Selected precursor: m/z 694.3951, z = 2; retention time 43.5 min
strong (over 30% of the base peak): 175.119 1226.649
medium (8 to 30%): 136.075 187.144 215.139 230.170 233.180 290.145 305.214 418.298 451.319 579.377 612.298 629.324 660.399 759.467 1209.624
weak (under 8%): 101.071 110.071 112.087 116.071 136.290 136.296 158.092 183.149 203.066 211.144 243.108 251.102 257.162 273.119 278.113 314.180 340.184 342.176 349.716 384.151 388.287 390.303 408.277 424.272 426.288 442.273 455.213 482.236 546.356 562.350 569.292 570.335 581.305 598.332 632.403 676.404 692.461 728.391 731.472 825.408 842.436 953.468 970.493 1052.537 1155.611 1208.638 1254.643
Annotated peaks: 101.071 immonium Q | 112.087 immonium R-NH3 | 158.092 y1-NH3 | 175.119 y1 | 273.119 y2-NH3 | 290.145 y2 | 305.214 tag ion | 340.184 internal PLE | 342.176 internal QNV | 390.303 a1 | 418.298 b1 | 455.213 internal PLED | 546.356 b2 | 612.298 y5-NH3 | 629.324 y5 | 632.403 a3 | 660.399 b3 | 728.391 y6 | 731.472 a4 | 759.467 b4 | 825.408 y7-NH3 | 842.436 y7 | 953.468 y8-NH3 | 970.493 y8
Sequence: (+304.21)-IQNVPLEDR, probability 99%
PTMs: a TMTpro tag on the N-terminus; Calculated mass: 1386.7792 Da; Matched intensity: 39%; Backbone bonds with an ion: 6 of 8; Protein's organism: Homo sapiens; Precursor neutral mass: 1386.776 Da; Order not shown by the fragments: P5-E7

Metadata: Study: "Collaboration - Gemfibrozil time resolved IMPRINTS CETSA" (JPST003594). Source species: Homo sapiens. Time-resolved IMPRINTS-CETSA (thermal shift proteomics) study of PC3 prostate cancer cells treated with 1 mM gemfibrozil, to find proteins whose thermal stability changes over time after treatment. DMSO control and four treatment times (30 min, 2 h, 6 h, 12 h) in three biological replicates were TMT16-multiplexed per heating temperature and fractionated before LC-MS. The sample: strain: PC3; fraction: 5. Peptides were produced with trypsin as the protease. Instrument: Q Exactive (fragmentation by HCD).